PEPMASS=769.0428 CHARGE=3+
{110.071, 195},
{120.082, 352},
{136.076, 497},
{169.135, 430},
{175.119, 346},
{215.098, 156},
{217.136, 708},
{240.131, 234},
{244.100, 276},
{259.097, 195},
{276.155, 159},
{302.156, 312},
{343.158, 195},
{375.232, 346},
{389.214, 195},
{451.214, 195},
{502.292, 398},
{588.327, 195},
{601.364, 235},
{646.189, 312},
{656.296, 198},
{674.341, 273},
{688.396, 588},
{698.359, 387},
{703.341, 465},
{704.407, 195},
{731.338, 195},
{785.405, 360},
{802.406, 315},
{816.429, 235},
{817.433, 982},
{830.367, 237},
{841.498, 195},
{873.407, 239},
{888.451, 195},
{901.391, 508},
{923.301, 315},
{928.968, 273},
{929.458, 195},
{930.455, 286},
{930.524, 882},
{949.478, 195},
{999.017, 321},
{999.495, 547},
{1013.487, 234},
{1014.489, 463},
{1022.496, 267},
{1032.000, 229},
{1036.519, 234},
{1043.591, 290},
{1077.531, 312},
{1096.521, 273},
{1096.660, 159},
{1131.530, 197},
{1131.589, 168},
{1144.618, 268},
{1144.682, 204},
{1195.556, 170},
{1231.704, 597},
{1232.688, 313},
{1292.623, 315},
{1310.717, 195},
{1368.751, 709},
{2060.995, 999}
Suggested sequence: LM(+15.99)GMENSSAHSTLIESVLVDR (0.50) or LMGM(+15.99)ENSSAHSTLIESVLVDR (0.45)
Species: Sus scrofa; Neutral mass: 2304.107 Da
Marked peaks for the leading candidate: {"817.433": "y7", "930.524": "y8", "1368.751": "y12", "1231.704": "y11", "688.396": "y6", "999.495": "b19-H2O²⁺", "1014.489": "y19-NH3²⁺", "502.292": "y4", "175.119": "y1", "1043.591": "y9", "928.968": "y17²⁺", "1096.521": "y20²⁺", "601.364": "y5", "389.214": "y3", "110.071": "imm H"}

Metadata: Species sampled: Sus scrofa domesticus. Conditions of this sample: material: spermatozoa. Proteins were subjected to digestion with trypsin. Instrument | TripleTOF 5600.